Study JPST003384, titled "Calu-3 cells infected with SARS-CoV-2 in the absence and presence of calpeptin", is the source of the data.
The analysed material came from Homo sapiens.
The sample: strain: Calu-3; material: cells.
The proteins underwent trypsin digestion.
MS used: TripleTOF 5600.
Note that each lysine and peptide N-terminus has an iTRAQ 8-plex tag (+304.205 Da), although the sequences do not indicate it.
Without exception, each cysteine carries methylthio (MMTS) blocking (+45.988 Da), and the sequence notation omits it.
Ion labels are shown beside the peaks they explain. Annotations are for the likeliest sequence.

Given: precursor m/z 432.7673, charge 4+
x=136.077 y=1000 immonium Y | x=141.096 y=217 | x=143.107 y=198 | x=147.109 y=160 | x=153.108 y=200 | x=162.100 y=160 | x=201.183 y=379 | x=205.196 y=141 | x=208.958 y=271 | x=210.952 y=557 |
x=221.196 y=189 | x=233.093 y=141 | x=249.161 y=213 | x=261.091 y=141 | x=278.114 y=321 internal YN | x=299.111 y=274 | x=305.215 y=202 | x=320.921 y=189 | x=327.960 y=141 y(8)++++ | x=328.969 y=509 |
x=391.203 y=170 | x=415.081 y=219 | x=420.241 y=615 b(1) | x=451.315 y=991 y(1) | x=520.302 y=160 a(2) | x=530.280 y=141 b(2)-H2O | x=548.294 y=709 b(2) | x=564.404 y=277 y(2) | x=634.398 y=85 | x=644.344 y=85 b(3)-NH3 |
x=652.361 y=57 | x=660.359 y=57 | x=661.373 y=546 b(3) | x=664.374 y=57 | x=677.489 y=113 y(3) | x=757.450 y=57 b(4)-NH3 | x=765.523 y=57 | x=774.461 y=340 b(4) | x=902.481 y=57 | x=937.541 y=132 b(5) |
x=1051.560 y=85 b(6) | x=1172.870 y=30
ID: DQLIYNLLK
Conf.: confident, 99%
Modifications: only the fixed ones
Chemical formula: C66[13C]14H134N18[15N]2O21
Monoisotopic mass: 1727.0443 Da
Mass error: -2.4 ppm
Share of listed intensity explained: 54%
Protein: L-lactate dehydrogenase A chain (LDHA, P00338)
Protein positions: 6-14
Species: Homo sapiens
Order not shown by the fragments: none